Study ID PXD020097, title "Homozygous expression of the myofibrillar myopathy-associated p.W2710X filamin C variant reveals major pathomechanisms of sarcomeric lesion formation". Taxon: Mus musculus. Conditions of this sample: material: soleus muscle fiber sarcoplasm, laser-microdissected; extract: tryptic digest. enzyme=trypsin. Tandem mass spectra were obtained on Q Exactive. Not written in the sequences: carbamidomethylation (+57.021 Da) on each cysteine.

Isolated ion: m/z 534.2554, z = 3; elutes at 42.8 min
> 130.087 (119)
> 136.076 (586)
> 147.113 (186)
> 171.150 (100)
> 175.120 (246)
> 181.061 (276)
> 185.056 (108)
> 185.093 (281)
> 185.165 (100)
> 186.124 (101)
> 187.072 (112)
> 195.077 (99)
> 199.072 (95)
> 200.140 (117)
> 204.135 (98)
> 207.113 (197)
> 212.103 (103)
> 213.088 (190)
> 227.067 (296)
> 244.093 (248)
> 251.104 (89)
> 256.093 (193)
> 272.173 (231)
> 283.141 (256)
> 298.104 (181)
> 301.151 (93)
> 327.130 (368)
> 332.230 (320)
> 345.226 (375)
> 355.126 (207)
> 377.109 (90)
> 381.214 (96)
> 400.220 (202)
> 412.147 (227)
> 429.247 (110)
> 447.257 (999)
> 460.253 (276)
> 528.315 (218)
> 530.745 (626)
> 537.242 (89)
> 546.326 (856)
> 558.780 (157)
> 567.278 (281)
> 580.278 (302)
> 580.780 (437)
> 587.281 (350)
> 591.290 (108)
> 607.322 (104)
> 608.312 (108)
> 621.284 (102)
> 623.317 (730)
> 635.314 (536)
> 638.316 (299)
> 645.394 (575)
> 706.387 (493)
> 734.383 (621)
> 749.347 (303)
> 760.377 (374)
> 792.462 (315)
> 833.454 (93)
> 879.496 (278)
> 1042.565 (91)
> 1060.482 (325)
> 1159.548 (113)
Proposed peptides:
  EDQGEYSFVVDGKK | near certain, 98%
Monoisotopic mass: 1599.7417 Da | Mass error: +1.7 ppm | Explained intensity: 34% | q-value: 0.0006 | Source protein: Titin (Ttn, A2ASS6) | Residues: 2337-2350 | Residues the ladder does not order: E1-E5, G12-K13
Assigned peaks: y1-NH3+ = 130.087; Y immonium = 136.076; y1+ = 147.113; b2-H2O+ = 227.067; internal DGK = 301.151; y3+ = 332.230; b3-H2O+ = 355.126; internal VDGK = 400.220; b4-H2O+ = 412.147; y4-H2O+ = 429.247; y4+ = 447.257; y5-H2O+ = 528.315; y5+ = 546.326; y6+ = 645.394; y7+ = 792.462; y8+ = 879.496; y9+ = 1042.565
Probably co-isolated: YRDTVVVQAGESFK, charge 3, m/z 533.61; its peaks: y3+ = 381.214; y5+ = 567.278; b5+ = 635.314; y6+ = 638.316; b6+ = 734.383; b7+ = 833.454